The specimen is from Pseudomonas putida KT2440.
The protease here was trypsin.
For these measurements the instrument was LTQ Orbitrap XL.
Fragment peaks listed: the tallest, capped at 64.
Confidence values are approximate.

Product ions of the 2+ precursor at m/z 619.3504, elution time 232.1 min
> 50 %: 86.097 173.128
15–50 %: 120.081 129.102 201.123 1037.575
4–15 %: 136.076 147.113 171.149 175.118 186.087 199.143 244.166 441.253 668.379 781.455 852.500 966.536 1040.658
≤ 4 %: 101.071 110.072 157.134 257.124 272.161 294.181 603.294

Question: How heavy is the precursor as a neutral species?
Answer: M = (m/z − 1.00728) × 2 = 1236.686 Da.

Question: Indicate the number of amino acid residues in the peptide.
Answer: The peptide has 11 residues.

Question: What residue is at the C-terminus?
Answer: Lysine (K)

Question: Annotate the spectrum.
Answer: 147.113 y1 +K; 294.181 y2 +F; 441.253 y3 +F; 668.379 y5 +QV; 781.455 y6 +L; 852.500 y7 +A; 966.536 y8 +N; 1037.575 y9 +A; 201.123 b2 +SI; 272.161 b3 +A; 129.102 y1-H2O; 173.128 a2; 244.166 a3; 186.087 int(AN); 257.124 int(ANA); 86.097 imm(L/I); 101.071 imm(Q); 120.081 imm(F)

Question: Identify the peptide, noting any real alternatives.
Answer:
1. SIANALQVFFK	99%

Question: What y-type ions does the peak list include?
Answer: y1, y2, y3, y5, y6, y7, y8 and y9.